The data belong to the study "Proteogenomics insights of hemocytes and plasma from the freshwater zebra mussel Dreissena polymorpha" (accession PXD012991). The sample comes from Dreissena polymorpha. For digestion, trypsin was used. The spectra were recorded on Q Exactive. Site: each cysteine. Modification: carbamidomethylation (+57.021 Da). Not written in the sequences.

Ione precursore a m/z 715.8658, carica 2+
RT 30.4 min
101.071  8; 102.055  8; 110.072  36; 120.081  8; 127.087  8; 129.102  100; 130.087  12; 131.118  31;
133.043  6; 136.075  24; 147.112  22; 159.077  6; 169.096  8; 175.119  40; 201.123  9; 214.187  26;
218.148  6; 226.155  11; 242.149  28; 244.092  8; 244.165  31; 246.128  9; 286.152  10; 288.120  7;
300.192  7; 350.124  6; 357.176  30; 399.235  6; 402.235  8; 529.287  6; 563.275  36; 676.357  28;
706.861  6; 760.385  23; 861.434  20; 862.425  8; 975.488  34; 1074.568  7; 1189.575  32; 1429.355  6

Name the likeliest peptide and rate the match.
LQDVNGQLGGGSSAK
How sure: firm

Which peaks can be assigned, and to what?
147.112 is y1, 218.148 is y2, 563.275 is y7, 676.357 is y8, 861.434 is y10, 975.488 is y11, 1074.568 is y12, 1189.575 is y13, 242.149 is b2, 357.176 is b3, 129.102 is y1-H2O, 130.087 is y1-NH3, 201.123 is y2-NH3, 706.861 is precursor-H2O++, 101.071 is imm. Q

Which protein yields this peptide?
Uncharacterized protein (DPMN_150085, A0A9D4FER3), residues 741 to 755.

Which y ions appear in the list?
y1, y2, y7, y8, y10, y11, y12 and y13.

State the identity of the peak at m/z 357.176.
The peak at m/z 357.176 comes from b3, that is, the first 3 residues (LQD), charge 1+.